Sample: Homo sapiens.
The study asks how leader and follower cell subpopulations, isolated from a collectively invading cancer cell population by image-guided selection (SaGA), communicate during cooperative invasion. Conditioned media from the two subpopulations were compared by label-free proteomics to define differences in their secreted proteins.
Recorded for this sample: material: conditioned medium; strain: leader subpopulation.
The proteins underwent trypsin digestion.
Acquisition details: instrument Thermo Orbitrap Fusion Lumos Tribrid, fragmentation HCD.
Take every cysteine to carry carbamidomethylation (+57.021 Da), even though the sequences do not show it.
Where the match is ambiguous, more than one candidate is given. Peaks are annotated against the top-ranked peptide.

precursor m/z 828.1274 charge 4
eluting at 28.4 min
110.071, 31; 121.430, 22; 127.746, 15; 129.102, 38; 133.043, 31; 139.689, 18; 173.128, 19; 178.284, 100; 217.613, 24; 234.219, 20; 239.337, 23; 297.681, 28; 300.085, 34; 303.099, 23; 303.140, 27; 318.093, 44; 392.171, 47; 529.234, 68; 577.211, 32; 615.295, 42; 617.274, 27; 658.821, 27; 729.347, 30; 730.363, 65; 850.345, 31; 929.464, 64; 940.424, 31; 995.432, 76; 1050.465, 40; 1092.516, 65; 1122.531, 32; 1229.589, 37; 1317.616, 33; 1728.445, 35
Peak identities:
y(3) +GCR 392.17
y(4) +H 529.23
y(6) +TV 729.35
y(8) +SL 929.46
y(9) +Y 1092.52
y(10) +H 1229.59
y(10)^2 615.30
y(11)^2 +S 658.82
b(5) 617.27
b(6) +I 730.36
y(17)-17^2 995.43
imm H 110.07
imm C(cam) 133.04
Candidate: KEEETIVCNTVQNEDGFSHYSLTVHGCR
P(correct): 0.90
Close rivals: n/a
Monoisotopic mass: 3308.4826 Da
Precursor mass error: -0.6 ppm
From protein: Calsyntenin-3 (CLSTN3, Q9BQT9)
Residues: 391-418
Species: Homo sapiens